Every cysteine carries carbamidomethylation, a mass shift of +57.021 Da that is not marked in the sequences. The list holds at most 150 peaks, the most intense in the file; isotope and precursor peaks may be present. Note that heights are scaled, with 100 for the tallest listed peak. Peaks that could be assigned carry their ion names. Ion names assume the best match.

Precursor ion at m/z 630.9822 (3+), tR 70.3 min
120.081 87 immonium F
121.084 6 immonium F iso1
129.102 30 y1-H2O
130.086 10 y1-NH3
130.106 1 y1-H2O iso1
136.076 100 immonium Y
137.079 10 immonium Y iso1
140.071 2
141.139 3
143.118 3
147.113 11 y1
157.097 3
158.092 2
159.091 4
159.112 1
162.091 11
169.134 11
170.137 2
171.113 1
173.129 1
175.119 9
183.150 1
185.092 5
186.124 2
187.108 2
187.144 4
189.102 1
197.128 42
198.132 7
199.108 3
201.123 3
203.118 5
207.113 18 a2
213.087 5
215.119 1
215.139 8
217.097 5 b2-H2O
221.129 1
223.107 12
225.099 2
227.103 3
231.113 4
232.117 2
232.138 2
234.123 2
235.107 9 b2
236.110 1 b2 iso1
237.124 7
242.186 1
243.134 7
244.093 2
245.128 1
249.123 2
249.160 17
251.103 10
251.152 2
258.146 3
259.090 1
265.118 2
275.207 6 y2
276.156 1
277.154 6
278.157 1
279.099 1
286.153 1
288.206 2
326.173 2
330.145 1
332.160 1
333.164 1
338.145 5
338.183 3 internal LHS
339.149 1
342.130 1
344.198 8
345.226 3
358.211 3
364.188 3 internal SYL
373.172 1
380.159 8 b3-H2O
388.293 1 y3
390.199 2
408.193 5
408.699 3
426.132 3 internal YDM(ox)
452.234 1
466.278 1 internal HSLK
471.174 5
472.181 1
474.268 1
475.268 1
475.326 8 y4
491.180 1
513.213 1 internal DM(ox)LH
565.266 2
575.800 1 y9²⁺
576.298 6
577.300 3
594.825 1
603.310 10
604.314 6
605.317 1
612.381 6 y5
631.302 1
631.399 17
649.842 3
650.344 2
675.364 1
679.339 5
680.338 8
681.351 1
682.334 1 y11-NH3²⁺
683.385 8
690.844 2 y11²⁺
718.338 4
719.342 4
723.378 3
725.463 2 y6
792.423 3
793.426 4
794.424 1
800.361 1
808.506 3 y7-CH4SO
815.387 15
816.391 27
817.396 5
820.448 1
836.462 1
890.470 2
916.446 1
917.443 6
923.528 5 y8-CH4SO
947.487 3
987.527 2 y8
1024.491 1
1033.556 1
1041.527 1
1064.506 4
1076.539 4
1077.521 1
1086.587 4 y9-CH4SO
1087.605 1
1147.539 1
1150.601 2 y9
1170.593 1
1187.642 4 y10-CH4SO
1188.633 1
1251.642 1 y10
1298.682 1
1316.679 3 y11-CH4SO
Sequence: FSYLETYDM(ox)LHSLKK (99%)
Explained intensity: 44% | Protein match: Pyruvate ferredoxin/flavodoxin oxidoreductase family protein (TDE_0665, Q73PY0) | Residues: 500-514 | Species: Treponema denticola

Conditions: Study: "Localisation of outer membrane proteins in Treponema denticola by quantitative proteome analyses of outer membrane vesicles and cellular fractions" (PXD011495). Sample organism: Treponema denticola ATCC 35405. Sample conditions: strain: ATCC 35405. For digestion, trypsin was used. These spectra were measured on Q Exactive.